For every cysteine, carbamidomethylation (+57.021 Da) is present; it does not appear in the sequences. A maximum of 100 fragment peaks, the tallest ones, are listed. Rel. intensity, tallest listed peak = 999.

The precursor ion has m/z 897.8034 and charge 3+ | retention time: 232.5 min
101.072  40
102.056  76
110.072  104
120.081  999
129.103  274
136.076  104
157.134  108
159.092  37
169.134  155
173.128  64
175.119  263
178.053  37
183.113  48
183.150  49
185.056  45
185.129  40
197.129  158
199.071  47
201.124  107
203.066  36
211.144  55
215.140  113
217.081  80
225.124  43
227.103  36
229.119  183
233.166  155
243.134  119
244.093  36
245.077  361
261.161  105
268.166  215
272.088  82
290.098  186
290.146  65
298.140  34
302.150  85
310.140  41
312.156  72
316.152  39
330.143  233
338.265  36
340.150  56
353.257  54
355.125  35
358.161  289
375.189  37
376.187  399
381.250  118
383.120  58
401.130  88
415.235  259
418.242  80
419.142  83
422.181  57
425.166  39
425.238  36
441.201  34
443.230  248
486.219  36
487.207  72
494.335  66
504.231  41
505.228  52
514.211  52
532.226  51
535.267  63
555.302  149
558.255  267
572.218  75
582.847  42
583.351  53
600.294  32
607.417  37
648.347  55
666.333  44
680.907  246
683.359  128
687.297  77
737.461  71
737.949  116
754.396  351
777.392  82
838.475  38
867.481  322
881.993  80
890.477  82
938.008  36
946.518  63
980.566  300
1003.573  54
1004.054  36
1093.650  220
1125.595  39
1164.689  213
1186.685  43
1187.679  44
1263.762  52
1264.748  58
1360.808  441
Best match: (pyro)-QAFLDELESSDLPVALLLAQHKDR
Posterior probability: 99%
Other possibilities: none close
Error: -1.2 ppm
Backbone bonds with an ion: 19 of 23
Protein match: CDK-activating kinase assembly factor MAT1 (MNAT1, P51948)
Organism: Homo sapiens
Precursor neutral mass: 2690.388 Da
Fragment matches: 175.12 (y1 +R), 290.15 (y2 +D), 418.24 (y3 +K), 555.30 (y4 +H), 683.36 (y5 +Q), 754.40 (y6 +A), 867.48 (y7 +L), 980.57 (y8 +L), 1093.65 (y9 +L), 1164.69 (y10 +A), 582.85 (y10²⁺), 1263.76 (y11 +V), 1360.81 (y12 +P), 680.91 (y12²⁺), 838.48 (y15²⁺ +SDL), 881.99 (y16²⁺ +S), 946.52 (y17²⁺ +E), 330.14 (b3 +(pyro)-QAF), 443.23 (b4 +L), 558.26 (b5 +D), 687.30 (b6 +E), 666.33 (y5-NH3), 425.24 (y7-H2O²⁺), 938.01 (y17-NH3²⁺), 302.15 (a3), 415.24 (a4), 157.13 (AL-CO internal), 169.13 (PV-CO internal), 183.15 (LP-CO internal), 185.06 (SD-H2O internal), 185.13 (AL internal), 197.13 (PV internal), 199.07 (ES-H2O internal), 201.12 (LD-CO internal), 203.07 (SD internal), 211.14 (LP internal), 215.14 (EL-CO internal), 217.08 (ES internal), 225.12 (EL-H2O internal), 229.12 (LD internal), 233.17 (FL-CO internal), 243.13 (EL internal), 245.08 (DE internal), 261.16 (FL internal), 268.17 (PVA internal), 272.09 (SSD-H2O internal), 290.10 (SSD internal), 298.14 (SDL-H2O internal), 316.15 (SDL internal), 340.15 (LDE-H2O internal), 358.16 (LDE internal), 376.19 (FLD internal), 381.25 (LPVA internal), 419.14 (ESSD internal), 487.21 (DELE internal), 494.34 (PVALL internal), 505.23 (FLDE internal), 607.42 (PVALLL internal), 101.07 (immonium Q), 102.06 (immonium E), 110.07 (immonium H), 120.08 (immonium F), 583.35 (y10²⁺ 13C)

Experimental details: Source organism: Homo sapiens. Recorded for this sample: material: peripheral blood mononuclear cells; treatment: inflammatory stimulation plus dexamethasone; extract: nuclear proteins; method: Q Exactive LC-MS/MS. Protein digestion was performed with trypsin. Fragmentation technique: HCD.